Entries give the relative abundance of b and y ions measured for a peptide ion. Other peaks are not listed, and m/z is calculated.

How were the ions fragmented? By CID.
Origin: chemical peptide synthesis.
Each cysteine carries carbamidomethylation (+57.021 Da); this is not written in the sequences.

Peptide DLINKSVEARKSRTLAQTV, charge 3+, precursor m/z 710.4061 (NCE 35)
219.134 11 y(2)
229.118 46 b(2)
336.190 4 b(6)^2
342.202 25 b(3)
347.193 4 y(3)
385.724 2 b(7)^2
418.230 12 y(4)
438.251 5 y(8)^2
450.245 4 b(8)^2
456.245 15 b(4)
485.764 5 b(9)^2
502.298 5 y(9)^2
531.314 4 y(5)
563.814 28 b(10)^2
580.349 6 y(10)^2
584.340 17 b(5)
615.867 718 y(11)^2
627.862 25 b(11)^2
632.361 25 y(6)
680.389 75 y(12)^2
729.923 91 y(13)^2
749.428 14 b(13)^2
770.441 15 b(7)
773.439 634 y(14)^2
788.462 12 y(7)
799.952 6 b(14)^2
837.487 299 y(15)^2
856.494 28 b(15)^2
875.495 22 y(8)
892.013 42 b(16)^2
894.508 999 y(16)^2
899.483 134 b(8)
951.050 219 y(17)^2
956.042 139 b(17)^2
970.520 3 b(9)
1003.589 49 y(9)
1006.566 31 b(18)^2
1007.592 19 y(18)^2
1126.621 4 b(10)
1159.691 3 y(10)
1230.728 3 y(11)
1254.716 1 b(11)
1341.749 1 b(12)
1711.981 1 b(15)

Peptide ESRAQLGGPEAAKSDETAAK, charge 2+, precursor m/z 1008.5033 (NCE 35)
289.187 10 y(3)
373.183 28 b(3)
390.235 72 y(4)
444.220 26 b(4)
496.256 5 y(10)^2
513.254 10 b(10)^2
519.277 216 y(5)
548.773 4 b(11)^2
572.279 122 b(5)
584.291 13 b(12)^2
609.304 2 y(12)^2
634.304 62 y(6)
637.815 4 y(13)^2
648.339 11 b(13)^2
666.326 10 y(14)^2
685.363 236 b(6)
691.855 16 b(14)^2
721.336 242 y(7)
742.384 136 b(7)
749.368 74 b(15)^2
799.406 171 b(8)
813.890 49 b(16)^2
822.415 13 y(17)^2
849.431 122 y(8)
864.413 57 b(17)^2
896.458 52 b(9)
899.932 149 b(18)^2
900.466 149 y(18)^2
920.468 109 y(9)
935.451 698 b(19)^2
943.982 999 y(19)^2
991.505 200 y(10)
1025.501 331 b(10)
1096.538 274 b(11)
1120.548 8 y(11)
1167.575 413 b(12)
1217.601 66 y(12)
1274.622 67 y(13)
1295.670 349 b(13)
1331.644 118 y(14)
1382.702 32 b(14)
1444.728 51 y(15)
1497.729 356 b(15)
1572.786 6 y(16)
1626.772 92 b(16)
1643.823 31 y(17)
1727.819 17 b(17)
1798.857 10 b(18)
1799.925 5 y(18)
1869.894 8 b(19)
1886.957 1 y(19)

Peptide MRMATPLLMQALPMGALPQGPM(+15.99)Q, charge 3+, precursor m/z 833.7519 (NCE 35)
288.149 3 b(2)
294.112 9 y(2)
296.141 2 b(5)^2
344.667 3 b(6)^2
391.165 36 y(3)
401.209 16 b(7)^2
419.189 3 b(3)
448.186 92 y(4)
457.751 51 b(8)^2
490.226 15 b(4)
523.271 156 b(9)^2
576.245 7 y(5)
587.301 123 b(10)^2
591.274 97 b(5)
622.819 588 b(11)^2
673.297 646 y(6)
679.361 832 b(12)^2
688.327 17 b(6)
727.888 47 b(13)^2
786.381 198 y(7)
793.408 135 b(14)^2
801.411 138 b(7)
821.919 19 b(15)^2
857.419 189 y(8)
857.437 189 b(16)^2
913.979 999 b(17)^2
914.440 999 y(9)
914.495 999 b(8)
962.506 31 b(18)^2
1026.535 206 b(19)^2
1045.480 141 y(10)
1045.536 141 b(9)
1055.046 95 b(20)^2
1142.533 968 y(11)
1173.594 9 b(10)
1177.090 79 b(22)^2
1184.604 3 y(22)^2
1244.631 30 b(11)
1255.617 125 y(12)
1326.654 60 y(13)
1357.715 67 b(12)
1454.713 60 y(14)
1454.768 60 b(13)
1585.754 10 y(15)
1585.808 10 b(14)
1811.922 1 y(17)
1826.951 1 b(17)

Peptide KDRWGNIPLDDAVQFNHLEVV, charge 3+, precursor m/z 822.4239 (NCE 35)
244.129 9 b(2)
322.169 4 b(5)^2
346.197 12 y(3)
379.191 10 b(6)^2
400.230 12 b(3)
429.229 8 y(7)^2
435.733 56 b(7)^2
459.281 16 y(4)
484.259 25 b(8)^2
493.259 18 y(8)^2
540.801 60 b(9)^2
578.311 15 y(10)^2
586.310 21 b(4)
596.340 34 y(5)
598.315 216 b(10)^2
635.825 30 y(11)^2
643.331 42 b(5)
655.828 135 b(11)^2
691.347 170 b(12)^2
693.338 37 y(12)^2
710.383 55 y(6)
740.881 612 b(13)^2
757.374 72 b(6)
798.407 120 y(14)^2
804.910 662 b(14)^2
854.949 20 y(15)^2
857.452 72 y(7)
870.458 161 b(7)
878.444 74 b(15)^2
935.466 84 b(16)^2
940.481 49 y(17)^2
967.511 76 b(8)
985.510 117 y(8)
1003.995 121 b(17)^2
1033.521 25 y(18)^2
1060.537 282 b(18)^2
1080.595 17 b(9)
1084.579 55 y(9)
1111.571 90 y(19)^2
1125.059 999 b(19)^2
1155.616 59 y(10)
1169.085 58 y(20)^2
1174.593 302 b(20)^2
1195.622 13 b(10)
1270.643 54 y(11)
1310.649 19 b(11)
1381.686 13 b(12)
1385.670 17 y(12)
1480.754 10 b(13)
1595.806 19 y(14)

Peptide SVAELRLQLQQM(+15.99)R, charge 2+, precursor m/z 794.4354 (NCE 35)
258.145 86 b(3)
322.154 15 y(2)
387.187 84 b(4)
450.213 109 y(3)
500.271 65 b(5)
544.803 43 y(8)^2
578.271 72 y(4)
601.345 999 y(9)^2
633.862 93 b(11)^2
656.373 252 b(6)
665.867 7 y(10)^2
691.356 203 y(5)
701.385 81 y(11)^2
707.380 71 b(12)^2
750.919 148 y(12)^2
769.457 143 b(7)
819.414 66 y(6)
897.515 232 b(8)
932.498 144 y(7)
1010.599 185 b(9)
1138.658 150 b(10)
1266.716 133 b(11)
1330.726 17 y(10)
1413.752 123 b(12)

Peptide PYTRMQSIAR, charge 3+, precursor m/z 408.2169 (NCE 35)
175.119 19 y(1)
180.124 4 y(3)^2
246.156 18 y(2)
259.640 15 b(4)^2
261.123 58 b(2)
287.669 9 y(5)^2
325.160 11 b(5)^2
353.189 6 y(6)^2
359.240 22 y(3)
362.171 14 b(3)
389.189 55 b(6)^2
431.240 26 y(7)^2
432.705 12 b(7)^2
446.272 47 y(4)
481.764 692 y(8)^2
489.247 12 b(8)^2
518.272 10 b(4)
563.295 999 y(9)^2
574.331 12 y(5)
649.313 4 b(5)
705.371 7 y(6)
777.371 2 b(6)
864.403 2 b(7)
977.487 1 b(8)

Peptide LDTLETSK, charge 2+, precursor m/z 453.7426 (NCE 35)
147.113 4 y(1)
229.118 376 b(2)
232.621 1 y(4)^2
234.145 16 y(2)
289.163 1 y(5)^2
335.193 76 y(3)
339.687 35 y(6)^2
397.201 45 y(7)^2
443.250 29 b(4)
464.235 199 y(4)
572.293 35 b(5)
577.319 174 y(5)
673.340 10 b(6)
678.367 999 y(6)
760.372 8 b(7)
793.394 147 y(7)

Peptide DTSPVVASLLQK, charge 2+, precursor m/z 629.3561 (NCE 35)
217.082 32 b(2)
275.171 36 y(2)
304.114 31 b(3)
330.208 1 y(6)^2
388.255 79 y(3)
401.167 14 b(4)
429.276 11 y(8)^2
477.803 999 y(9)^2
500.235 96 b(5)
501.340 128 y(4)
521.319 713 y(10)^2
571.843 36 y(11)^2
588.372 379 y(5)
599.304 321 b(6)
659.409 642 y(6)
670.341 183 b(7)
757.373 71 b(8)
758.477 404 y(7)
857.545 74 y(8)
870.457 62 b(9)
954.598 748 y(9)
983.541 67 b(10)
1041.630 199 y(10)
1111.599 89 b(11)
1142.678 1 y(11)

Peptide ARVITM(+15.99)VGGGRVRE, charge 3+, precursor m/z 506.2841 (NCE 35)
148.060 18 y(1)
202.119 3 y(3)^2
228.146 239 b(2)
271.176 24 b(5)^2
280.169 15 y(4)^2
304.162 215 y(2)
308.680 52 y(5)^2
327.214 93 b(3)
337.191 78 y(6)^2
344.694 150 b(6)^2
365.701 135 y(7)^2
394.228 72 b(7)^2
403.230 172 y(3)
415.236 247 y(8)^2
422.739 53 b(8)^2
440.298 116 b(4)
451.250 2 b(9)^2
479.761 999 b(10)^2
488.753 224 y(9)^2
539.277 338 y(10)^2
541.346 290 b(5)
557.811 217 b(11)^2
559.331 37 y(4)
595.819 348 y(11)^2
607.345 85 b(12)^2
616.353 69 y(5)
645.353 950 y(12)^2
673.374 38 y(6)
685.396 46 b(13)^2
688.381 515 b(6)
723.404 181 y(13)^2
730.395 190 y(7)
787.449 113 b(7)
829.464 11 y(8)
844.471 24 b(8)
976.499 4 y(9)

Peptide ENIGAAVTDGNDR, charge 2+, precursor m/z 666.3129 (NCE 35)
244.093 60 b(2)
290.146 16 y(2)
339.146 81 y(6)^2
357.177 59 b(3)
388.680 2 y(7)^2
404.189 19 y(3)
414.198 16 b(4)
424.199 8 y(8)^2
459.717 3 y(9)^2
461.210 246 y(4)
485.235 95 b(5)
488.228 18 y(10)^2
544.770 185 y(11)^2
556.273 107 b(6)
576.237 249 y(5)
601.792 16 y(12)^2
655.341 140 b(7)
677.285 999 y(6)
756.389 45 b(8)
776.353 687 y(7)
847.390 722 y(8)
871.416 50 b(9)
918.428 134 y(9)
928.437 7 b(10)
975.449 445 y(10)
1042.480 9 b(11)
1088.533 76 y(11)
1157.507 12 b(12)
1202.576 1 y(12)